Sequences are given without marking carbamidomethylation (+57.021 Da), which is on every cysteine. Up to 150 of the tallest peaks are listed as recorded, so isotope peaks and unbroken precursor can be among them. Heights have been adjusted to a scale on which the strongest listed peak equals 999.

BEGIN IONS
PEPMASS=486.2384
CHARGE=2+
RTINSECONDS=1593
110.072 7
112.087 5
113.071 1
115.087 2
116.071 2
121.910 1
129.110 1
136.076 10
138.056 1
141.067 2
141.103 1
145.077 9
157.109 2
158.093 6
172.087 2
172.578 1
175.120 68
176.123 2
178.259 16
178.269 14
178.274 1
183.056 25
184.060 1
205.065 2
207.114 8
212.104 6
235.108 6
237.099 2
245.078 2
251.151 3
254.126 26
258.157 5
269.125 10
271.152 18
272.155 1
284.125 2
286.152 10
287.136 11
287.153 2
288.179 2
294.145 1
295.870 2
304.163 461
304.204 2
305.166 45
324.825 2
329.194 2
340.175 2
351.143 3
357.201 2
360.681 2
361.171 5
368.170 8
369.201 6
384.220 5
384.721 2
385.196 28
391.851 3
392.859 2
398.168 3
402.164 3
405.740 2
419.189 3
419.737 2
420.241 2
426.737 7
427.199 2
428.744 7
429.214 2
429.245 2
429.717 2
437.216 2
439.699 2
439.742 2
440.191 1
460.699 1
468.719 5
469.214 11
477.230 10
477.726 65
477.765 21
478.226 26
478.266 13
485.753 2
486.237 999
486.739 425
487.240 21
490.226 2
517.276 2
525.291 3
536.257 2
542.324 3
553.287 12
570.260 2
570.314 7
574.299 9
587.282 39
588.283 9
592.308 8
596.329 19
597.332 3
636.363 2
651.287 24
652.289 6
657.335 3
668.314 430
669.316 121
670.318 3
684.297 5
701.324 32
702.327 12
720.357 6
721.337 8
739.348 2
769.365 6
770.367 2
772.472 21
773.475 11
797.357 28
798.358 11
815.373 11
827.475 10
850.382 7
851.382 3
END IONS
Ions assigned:
  175.120 y1+
  304.163 y2+
  419.189 y3+
  490.226 y4+
  587.282 y5+
  294.145 y5++
  701.324 y6+
  429.214 y7++
  271.152 b2+
  385.196 b3+
  553.287 b5+
  668.314 b6+
  797.357 b7+
  157.109 y1-H2O+
  158.093 y1-NH3+
  286.152 y2-H2O+
  287.136 y2-NH3+
  402.164 y3-NH3+
  684.297 y6-NH3+
  254.126 b2-NH3+
  368.170 b3-NH3+
  536.257 b5-NH3+
  651.287 b6-NH3+
  357.201 a3+
  525.291 a5+
  769.365 a7+
  477.230 precursor-H2O++
  477.726 precursor-NH3++
  486.237 precursor++
  212.104 int NP
  245.078 int DE
  284.125 int PAD
  398.168 int NPAD
  112.087 R-NH3 immonium
  176.123 y1+ 13C
  272.155 b2+ 13C
  287.153 y2-H2O+ 13C
  305.166 y2+ 13C
  429.717 y7++ 13C
  478.226 precursor-NH3++ 13C
  486.739 precursor++ 13C
  487.240 precursor++ 13C2
  588.283 y5+ 13C
  652.289 b6-NH3+ 13C
  669.316 b6+ 13C
  670.318 b6+ 13C2
  702.327 y6+ 13C
  770.367 a7+ 13C
  798.358 b7+ 13C
Peptide matches: {"NRNPADER": "very high, 99%"}
Monoisotopic mass: 970.4581 Da
Mass error: +4.3 ppm
Matched intensity: 89%
Bonds covered: 7 of 7
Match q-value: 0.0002
Protein: Probable transcriptional regulator protein, MarR family (RHE_CH02727, Q2K6N9)

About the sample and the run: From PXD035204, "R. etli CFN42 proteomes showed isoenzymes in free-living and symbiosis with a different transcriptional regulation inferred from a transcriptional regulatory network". Biological source: Rhizobium etli CFN 42. The sample: strain: CFN42; material: bacteroids from root nodules; setting: symbiosis with Phaseolus vulgaris; time: 18 days post-inoculation. Digested with trypsin. Fragmentation: HCD; instrument: LTQ.